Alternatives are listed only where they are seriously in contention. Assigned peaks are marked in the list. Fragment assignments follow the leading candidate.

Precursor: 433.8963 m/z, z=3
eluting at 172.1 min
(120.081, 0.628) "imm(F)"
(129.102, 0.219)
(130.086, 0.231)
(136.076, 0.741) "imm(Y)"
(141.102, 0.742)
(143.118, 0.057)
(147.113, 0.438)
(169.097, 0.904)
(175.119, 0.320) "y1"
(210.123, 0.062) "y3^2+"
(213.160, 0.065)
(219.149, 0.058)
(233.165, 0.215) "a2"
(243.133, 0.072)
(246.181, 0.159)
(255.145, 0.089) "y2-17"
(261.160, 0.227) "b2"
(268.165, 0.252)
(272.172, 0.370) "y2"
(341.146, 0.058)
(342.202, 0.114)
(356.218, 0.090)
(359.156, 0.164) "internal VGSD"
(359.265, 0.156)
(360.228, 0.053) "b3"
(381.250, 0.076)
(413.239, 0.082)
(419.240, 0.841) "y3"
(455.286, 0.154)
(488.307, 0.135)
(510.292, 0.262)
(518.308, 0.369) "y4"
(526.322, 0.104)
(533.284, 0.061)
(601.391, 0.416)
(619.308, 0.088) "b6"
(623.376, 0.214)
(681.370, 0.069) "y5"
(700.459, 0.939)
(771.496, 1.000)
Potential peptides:
  FLVGSDYVFPR: near certain
Monoisotopic mass: 1298.6659 Da
Mass error: +0.9 ppm
Backbone bonds with an ion: 7 of 10
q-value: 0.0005
Specificity: one end was not made by the enzyme

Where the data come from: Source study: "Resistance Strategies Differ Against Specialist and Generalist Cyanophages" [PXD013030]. Sample conditions: organism: Synechococcus; treatment: cyanophage infection. Peptides were produced with trypsin as the protease. Mass spectrometer: Q Exactive. Fragmentation method: HCD.